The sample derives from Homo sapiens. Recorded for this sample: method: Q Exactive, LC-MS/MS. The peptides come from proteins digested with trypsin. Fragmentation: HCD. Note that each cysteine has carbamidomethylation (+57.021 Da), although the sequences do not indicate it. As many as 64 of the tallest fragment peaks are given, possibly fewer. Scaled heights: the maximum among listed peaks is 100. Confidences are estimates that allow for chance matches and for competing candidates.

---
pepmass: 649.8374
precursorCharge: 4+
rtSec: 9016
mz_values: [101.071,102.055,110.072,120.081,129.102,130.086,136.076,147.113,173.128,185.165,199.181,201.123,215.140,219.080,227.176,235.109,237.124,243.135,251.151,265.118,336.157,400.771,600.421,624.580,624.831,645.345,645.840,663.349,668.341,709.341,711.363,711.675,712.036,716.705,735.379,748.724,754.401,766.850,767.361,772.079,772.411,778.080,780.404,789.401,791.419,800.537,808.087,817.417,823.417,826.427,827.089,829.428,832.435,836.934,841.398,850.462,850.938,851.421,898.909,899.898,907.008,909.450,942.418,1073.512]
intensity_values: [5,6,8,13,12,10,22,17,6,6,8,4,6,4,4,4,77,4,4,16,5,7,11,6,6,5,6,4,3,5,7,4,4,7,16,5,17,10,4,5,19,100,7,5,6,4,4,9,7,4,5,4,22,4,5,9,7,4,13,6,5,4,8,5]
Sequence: TYAICGAIRRMGESDDSILRLAK (0.90)
Mods: only the fixed ones | Theoretical neutral mass: 2595.3261 Da | Intensity explained: 64% | Bonds covered: 9 of 22 | From protein: Small ribosomal subunit protein eS21 (RPS21, P63220) | Residues: 52-74 | Organism: Homo sapiens | Observed mass: 2595.320 Da | Order not fixed by the main ion series: C5-D15, L19-A22
Matched peaks: imm E = 102.055, y1-18 = 129.102, y1-17 = 130.086, imm Y = 136.076, y1 = 147.113, internal-IL-28 = 199.181, y2-17 = 201.123, internal-IL = 227.176, internal-YA = 235.109, a2 = 237.124, b2 = 265.118, b3 = 336.157, y7^2 = 400.771, y5 = 600.421, y22^4 = 624.580, y22^4 iso1 = 624.831, prec-18^4 = 645.345, y19^3 = 716.705, y20^3 = 754.401, y21^3 = 778.080, y7 = 800.537, b22^3 = 817.417, y22^3 = 832.435, b15^2 = 841.398, b16^2 = 898.909, b17^2 = 942.418